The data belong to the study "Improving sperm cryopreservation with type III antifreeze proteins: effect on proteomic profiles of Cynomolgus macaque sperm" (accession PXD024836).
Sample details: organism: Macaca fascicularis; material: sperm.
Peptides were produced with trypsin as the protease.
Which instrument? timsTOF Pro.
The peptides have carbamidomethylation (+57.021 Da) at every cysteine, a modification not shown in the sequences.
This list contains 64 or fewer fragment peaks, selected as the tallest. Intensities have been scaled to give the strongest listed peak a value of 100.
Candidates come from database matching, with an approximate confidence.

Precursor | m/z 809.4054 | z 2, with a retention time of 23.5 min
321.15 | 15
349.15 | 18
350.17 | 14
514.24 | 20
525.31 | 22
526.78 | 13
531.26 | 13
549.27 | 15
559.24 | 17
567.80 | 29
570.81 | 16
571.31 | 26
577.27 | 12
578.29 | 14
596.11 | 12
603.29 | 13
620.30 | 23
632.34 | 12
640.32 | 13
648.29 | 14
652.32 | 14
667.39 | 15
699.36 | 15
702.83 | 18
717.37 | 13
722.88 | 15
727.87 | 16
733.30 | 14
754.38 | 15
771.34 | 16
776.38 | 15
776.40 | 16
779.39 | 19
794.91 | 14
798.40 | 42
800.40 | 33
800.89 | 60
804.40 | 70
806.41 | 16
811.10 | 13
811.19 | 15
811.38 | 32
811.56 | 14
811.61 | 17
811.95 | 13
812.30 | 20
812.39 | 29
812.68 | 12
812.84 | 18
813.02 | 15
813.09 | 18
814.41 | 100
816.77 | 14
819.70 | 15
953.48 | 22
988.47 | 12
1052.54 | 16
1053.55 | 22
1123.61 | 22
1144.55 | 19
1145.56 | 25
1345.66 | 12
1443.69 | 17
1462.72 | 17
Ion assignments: 814.41 y8; 804.40 b7; 800.89 prec-NH3^2; 800.40 prec-H2O^2; 1145.56 b11 M+1; 620.30 a6; 953.48 y9-NH3; 514.24 y5-NH3; 1144.55 b11; 349.15 b3; 1443.69 b14; 570.81 y11^2; 1052.54 y10-NH3; 727.87 y14^2; 776.40 a7; 699.36 y13^2; 648.29 b6; 531.26 y5; 717.37 y7; 526.78 y10-NH3^2; 988.47 b9
Candidate: YGQEAVRPSVGPMAR [0.99]
Calculated monoisotopic mass: 1616.8093 Da
Mass error: -8.1 ppm
Precursor neutral mass: 1616.796 Da
Order not shown by the fragments: A5-V6, P12-A14